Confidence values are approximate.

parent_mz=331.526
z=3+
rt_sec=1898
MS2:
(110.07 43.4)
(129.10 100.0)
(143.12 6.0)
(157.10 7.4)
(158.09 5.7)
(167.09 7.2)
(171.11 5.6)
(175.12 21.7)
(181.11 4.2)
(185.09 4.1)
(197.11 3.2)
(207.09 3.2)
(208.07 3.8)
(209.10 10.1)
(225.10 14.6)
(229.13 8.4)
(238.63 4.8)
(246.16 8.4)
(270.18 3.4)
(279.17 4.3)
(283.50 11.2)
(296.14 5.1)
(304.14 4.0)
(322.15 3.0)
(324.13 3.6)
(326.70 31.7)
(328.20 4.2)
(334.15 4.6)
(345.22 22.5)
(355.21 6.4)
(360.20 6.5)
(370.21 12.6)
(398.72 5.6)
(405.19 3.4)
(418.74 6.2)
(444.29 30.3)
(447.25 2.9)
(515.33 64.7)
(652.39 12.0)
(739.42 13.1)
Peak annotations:
y1 +R 175.12
y2 +A 246.16
y3 +V 345.22
y4 +V 444.29
y5 +A 515.33
y6 +H 652.39
y6++ 326.70
y7 +S 739.42
y7++ 370.21
y8++ +P 418.74
b1 +(+57.02)-V 157.10
y1-NH3 158.09
y2-NH3 229.13
y3-NH3 328.20
a1 129.10
internal AV-CO 143.12
internal AV 171.11
internal HA-CO 181.11
internal PS 185.09
internal SH-H2O 207.09
internal HA 209.10
internal SH 225.10
internal AVV 270.18
internal SHA 296.14
internal PSH-H2O 304.14
internal PSH 322.15
H immonium 110.07
Call: (+57.02)-VPSHAVVAR (strong, 85%)
Molecular formula: C43H73N15O12 | Cleavages seen: 8 of 8 | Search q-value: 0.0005 | Precursor neutral mass: 991.556 Da

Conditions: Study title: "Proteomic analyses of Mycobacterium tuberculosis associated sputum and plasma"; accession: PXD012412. Organisms in this study: Mycobacterium tuberculosis and Homo sapiens. Sample details: extract: FASP tryptic digest. The sample was digested using trypsin. Spectra were recorded on Q Exactive using HCD fragmentation.